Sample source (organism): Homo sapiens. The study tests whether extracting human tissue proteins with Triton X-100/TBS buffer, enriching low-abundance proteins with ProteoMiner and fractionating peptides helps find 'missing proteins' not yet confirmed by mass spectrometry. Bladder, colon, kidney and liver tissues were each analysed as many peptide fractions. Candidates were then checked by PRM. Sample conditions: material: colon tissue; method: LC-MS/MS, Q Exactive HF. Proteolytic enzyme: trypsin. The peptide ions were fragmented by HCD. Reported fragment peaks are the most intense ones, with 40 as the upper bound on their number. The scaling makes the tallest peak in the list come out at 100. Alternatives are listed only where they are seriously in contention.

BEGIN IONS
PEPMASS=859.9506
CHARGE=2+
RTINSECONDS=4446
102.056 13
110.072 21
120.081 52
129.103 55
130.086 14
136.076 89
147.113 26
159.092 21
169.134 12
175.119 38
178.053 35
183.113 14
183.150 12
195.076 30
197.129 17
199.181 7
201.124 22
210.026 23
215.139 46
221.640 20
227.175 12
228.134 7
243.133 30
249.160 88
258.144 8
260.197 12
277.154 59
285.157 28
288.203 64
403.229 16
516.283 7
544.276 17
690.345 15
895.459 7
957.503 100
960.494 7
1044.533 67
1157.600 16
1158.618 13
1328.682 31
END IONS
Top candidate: LYIGN(deam)LSPAVTADDLR
How sure: 55%
Could also be: LYIGNLSPAVTADDLR isolated at M+1 (prob. 45%)
Protein's organism: Homo sapiens
Observed mass: 1717.887 Da
Fragment matches under the best match:
957.503,y(9)
136.076,imm Y
249.160,a(2)
1044.533,y(10)
288.203,y(2)
277.154,b(2)
175.119,y(1)
201.124,internal-LS
544.276,b(5)-H2O
403.229,y(3)
690.345,y(6)
183.113,internal-LS-H2O